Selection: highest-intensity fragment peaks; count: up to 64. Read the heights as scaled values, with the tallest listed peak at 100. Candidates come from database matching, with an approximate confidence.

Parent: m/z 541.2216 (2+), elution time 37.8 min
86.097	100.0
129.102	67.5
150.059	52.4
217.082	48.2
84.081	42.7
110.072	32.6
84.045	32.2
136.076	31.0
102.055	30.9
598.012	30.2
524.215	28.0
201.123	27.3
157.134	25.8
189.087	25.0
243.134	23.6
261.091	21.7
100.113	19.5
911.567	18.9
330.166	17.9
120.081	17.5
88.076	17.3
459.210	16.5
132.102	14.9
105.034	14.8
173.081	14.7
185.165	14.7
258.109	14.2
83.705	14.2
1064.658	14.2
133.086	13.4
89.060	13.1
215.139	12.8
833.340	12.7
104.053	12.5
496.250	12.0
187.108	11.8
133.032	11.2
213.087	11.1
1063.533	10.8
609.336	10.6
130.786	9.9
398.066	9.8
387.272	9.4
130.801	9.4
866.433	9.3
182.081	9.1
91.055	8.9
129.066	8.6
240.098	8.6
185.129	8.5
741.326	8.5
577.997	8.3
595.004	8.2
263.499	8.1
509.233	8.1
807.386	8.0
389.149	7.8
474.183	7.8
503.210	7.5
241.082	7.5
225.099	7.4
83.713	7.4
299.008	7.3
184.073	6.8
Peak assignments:
  150.059 y1
  217.082 b2
  330.166 b3
  459.210 b4
  261.091 y2-H2O
  389.149 y3-H2O
  189.087 a2
  474.183 ESEQ internal
  84.045 imm E-H2O
  86.097 imm L/I
  102.055 imm E
  104.053 imm M
Peptide matches:
1. SEIESEQEM	probable
Chemical formula: C42H68N10O21S; Precursor mass error: +0.5 ppm; Intensity explained: 32%; Species: Homo sapiens

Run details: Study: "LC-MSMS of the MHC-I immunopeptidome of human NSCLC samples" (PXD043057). Sample from Homo sapiens. The sample: material: lung tumor tissue; clinical group: non-small cell lung carcinoma; extract: MHC class I immunoprecipitation (W6/32), eluted peptides. Proteolytic digestion was not part of the sample preparation. The spectra were recorded on orbitrap.